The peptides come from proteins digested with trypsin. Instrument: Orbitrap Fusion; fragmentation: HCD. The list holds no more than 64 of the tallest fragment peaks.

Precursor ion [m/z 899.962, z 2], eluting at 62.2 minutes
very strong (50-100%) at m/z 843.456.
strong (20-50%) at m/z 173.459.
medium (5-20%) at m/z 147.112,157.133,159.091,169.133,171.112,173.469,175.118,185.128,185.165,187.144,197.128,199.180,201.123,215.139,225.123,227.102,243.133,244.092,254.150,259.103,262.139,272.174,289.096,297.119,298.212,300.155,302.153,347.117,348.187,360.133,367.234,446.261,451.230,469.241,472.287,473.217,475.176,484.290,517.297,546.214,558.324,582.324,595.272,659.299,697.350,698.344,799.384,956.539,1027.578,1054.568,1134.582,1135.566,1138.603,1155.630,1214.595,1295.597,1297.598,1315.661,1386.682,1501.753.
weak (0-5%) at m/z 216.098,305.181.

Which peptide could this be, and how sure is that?
ELGIATC[Carbamidomethyl]PVNWPIGSGK
Confidence: very strong

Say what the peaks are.
147.112: y1+, 159.091: imm. W, 215.139: a2+, 225.123: b2-H2O+, 243.133: b2+, 300.155: b3+, 348.187: y4+, 558.324: y6+, 1054.568: y10+, 1214.595: y11+, 1386.682: y13+
Looks chimeric with: SNGMIC[Carbamidomethyl]GLQEIGFEDK, charge 2, m/z 899.41; its peaks: 259.103: b3+, 262.139: y2+, 595.272: y5+, 1135.566: y10+, 1295.597: y11+